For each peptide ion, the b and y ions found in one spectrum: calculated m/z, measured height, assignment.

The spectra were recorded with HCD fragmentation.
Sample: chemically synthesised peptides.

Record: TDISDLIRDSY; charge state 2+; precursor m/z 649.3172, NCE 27
182.081|76 y1,
217.082|388 b2,
269.113|37 y2,
330.166|132 b3,
384.140|9 y3,
417.198|59 b4,
457.751|6 b8^2,
484.738|5 y8^2,
515.264|12 b9^2,
532.225|65 b5,
540.241|264 y4,
541.280|66 y9^2,
558.780|14 b10^2,
645.309|69 b6,
653.325|274 y5,
758.393|15 b7,
766.409|214 y6,
881.436|335 y7,
914.494|51 b8,
968.468|999 y8,
1029.521|40 b9,
1081.552|272 y9,
1116.553|63 b10,
1196.579|38 y10

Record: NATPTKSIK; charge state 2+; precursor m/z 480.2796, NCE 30
147.113|170 y1,
186.087|358 b2,
260.197|18 y2,
287.135|167 b3,
337.216|190 y6^2,
347.229|66 y3,
387.740|193 y7^2,
423.258|51 y8^2,
475.324|16 y4,
576.372|28 y5,
673.424|999 y6,
774.472|419 y7,
813.446|13 b8,
845.509|42 y8

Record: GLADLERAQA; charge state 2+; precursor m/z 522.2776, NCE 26
171.113|909 b2,
218.114|72 y2,
242.150|314 b3,
289.151|42 y3,
344.193|75 y6^2,
357.177|260 b4,
378.206|21 b7^2,
401.706|14 y7^2,
413.725|34 b8^2,
437.225|168 y8^2,
445.252|228 y4,
470.261|134 b5,
477.754|137 b9^2,
493.767|25 y9^2,
574.294|646 y5,
599.304|35 b6,
687.378|480 y6,
755.405|105 b7,
802.405|783 y7,
826.442|172 b8,
873.442|999 y8,
954.500|21 b9

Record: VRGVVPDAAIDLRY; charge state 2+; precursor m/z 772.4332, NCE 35
182.081|16 y1,
256.177|83 b2,
313.198|16 b3,
338.182|33 y2,
362.211|6 b7^2,
397.730|35 b8^2,
412.267|28 b4,
433.248|27 b9^2,
451.266|999 y3,
489.790|4 b10^2,
511.335|90 b5,
517.269|13 y9^2,
547.304|6 b11^2,
566.293|17 y4,
566.803|2 y10^2,
608.388|2 b6,
679.377|5 y5,
681.896|58 b13^2,
722.899|12 y13^2,
723.415|241 b7,
750.414|10 y6,
794.452|32 b8,
821.452|146 y7,
865.489|55 b9,
936.479|10 y8,
978.573|21 b10,
1033.531|113 y9,
1093.600|365 b11,
1132.600|24 y10,
1206.684|10 b12,
1231.668|7 y11,
1288.690|60 y12

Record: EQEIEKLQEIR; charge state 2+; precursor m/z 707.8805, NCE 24
175.119|381 y1,
258.108|408 b2,
288.203|999 y2,
387.151|602 b3,
393.745|44 y6^2,
417.246|231 y3,
458.267|31 y7^2,
500.235|237 b4,
514.809|167 y8^2,
545.304|538 y4,
579.330|622 y9^2,
629.278|195 b5,
643.359|646 y10^2,
658.388|749 y5,
757.373|79 b6,
786.483|717 y6,
870.457|233 b7,
915.526|896 y7,
998.515|105 b8,
1028.610|474 y8,
1127.558|303 b9,
1157.652|478 y9,
1240.642|70 b10

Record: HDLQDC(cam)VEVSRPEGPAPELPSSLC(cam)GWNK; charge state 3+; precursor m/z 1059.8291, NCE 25
147.113|101 y1,
253.093|999 b2,
261.156|271 y2,
366.177|288 b3,
494.236|194 b4,
504.257|131 y4,
609.263|407 b5,
664.287|258 y5,
670.307|120 b11^2,
769.293|93 b6,
777.371|85 y6,
778.382|92 y14^2,
783.354|239 b13^2,
811.865|166 b14^2,
860.391|92 b15^2,
864.403|110 y7,
868.362|190 b7,
895.910|498 b16^2,
919.941|120 y17^2,
997.404|139 b8,
997.991|85 y18^2,
1008.958|359 b18^2,
1041.507|367 y19^2,
1048.488|880 y9,
1065.500|681 b19^2,
1091.042|140 y20^2,
1096.473|106 b9,
1155.563|273 y21^2,
1161.572|173 y10,
1205.097|120 y22^2,
1257.600|182 b23^2,
1285.112|343 y23^2,
1337.615|154 b24^2,
1339.606|134 b11,
1342.626|382 y24^2,
1387.667|170 y12,
1406.655|278 y25^2,
1459.166|87 b26^2,
1463.197|627 y26^2,
1520.711|381 y27^2

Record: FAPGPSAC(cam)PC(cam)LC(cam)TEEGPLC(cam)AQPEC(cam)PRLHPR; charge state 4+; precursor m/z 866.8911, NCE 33
175.119|104 y1,
219.113|93 b2,
272.172|139 y2,
409.231|42 y3,
468.253|87 y7^2,
522.315|42 y4,
557.272|36 b6,
577.624|171 y14^3,
581.301|442 y9^2,
596.631|55 y15^3,
628.309|188 b7,
645.330|219 y10^2,
680.849|467 y11^2,
760.864|728 y12^2,
788.340|271 b8,
817.406|194 y13^2,
865.932|838 y14^2,
893.075|85 y22^3,
894.443|999 y15^2,
935.499|82 y7,
958.965|513 y16^2,
1023.486|216 y17^2,
1045.423|57 b10,
1074.010|324 y18^2,
1154.025|209 y19^2,
1158.507|89 b11,
1210.567|72 y20^2

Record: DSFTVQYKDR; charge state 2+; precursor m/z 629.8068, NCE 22
175.119|438 y1,
203.066|106 b2,
290.146|204 y2,
350.135|134 b3,
355.185|21 y5^2,
404.719|91 y6^2,
418.241|190 y3,
451.182|366 b4,
455.243|422 y7^2,
528.777|895 y8^2,
550.251|110 b5,
572.293|999 y9^2,
581.304|442 y4,
678.309|51 b6,
709.363|742 y5,
808.431|349 y6,
841.373|34 b7,
909.479|314 y7,
1056.547|57 y8,
1084.495|145 b9

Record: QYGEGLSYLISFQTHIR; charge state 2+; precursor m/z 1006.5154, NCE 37
175.119|346 y1,
288.203|85 y2,
292.129|107 b2,
349.151|74 b3,
425.262|216 y3,
526.310|209 y4,
654.368|82 y5,
801.437|225 y6,
888.469|999 y7,
1001.553|644 y8,
1114.637|562 y9,
1277.700|481 y10,
1364.732|840 y11,
1477.816|136 y12,
1534.838|323 y13,
1720.902|195 y15

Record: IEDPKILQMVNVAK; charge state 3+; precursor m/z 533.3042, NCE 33
147.113|165 y1,
218.150|140 y2,
243.134|204 b2,
317.218|41 y3,
358.161|71 b3,
431.261|106 y4,
530.330|90 y5,
572.350|97 y10^2,
583.309|58 b5,
620.876|999 y11^2,
661.370|184 y6,
678.389|94 y12^2,
690.881|11 b12^2,
696.393|63 b6,
742.911|157 y13^2,
789.429|146 y7,
902.513|314 y8,
937.535|33 b8,
1015.597|219 y9,
1068.576|14 b9,
1143.692|25 y10

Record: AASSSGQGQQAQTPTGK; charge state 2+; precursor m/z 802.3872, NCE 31
143.081|87 b2,
147.113|40 y1,
204.134|149 y2,
230.114|41 b3,
305.182|88 y3,
317.146|38 b4,
402.235|999 y4,
503.282|493 y5,
589.258|84 b7,
631.341|158 y6,
702.378|235 y7,
731.350|43 y15^2,
774.338|68 b9,
830.437|154 y8,
902.396|66 b10,
958.495|44 y9,
973.433|80 b11,
1015.517|291 y10,
1101.492|56 b12,
1200.597|78 y12,
1202.540|78 b13,
1287.629|91 y13

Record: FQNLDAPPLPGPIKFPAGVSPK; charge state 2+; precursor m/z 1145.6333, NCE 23
244.166|55 y2,
331.198|80 y3,
618.288|62 b5,
689.325|131 b6,
801.474|703 y16^2,
836.993|999 y17^2,
894.506|80 y18^2,
996.515|119 b9,
1008.070|106 y20^2,
1024.054|185 b20^2,
1294.752|263 y13,
1601.941|330 y16,
1635.889|71 b15,
1672.979|124 y17,
1960.069|89 b19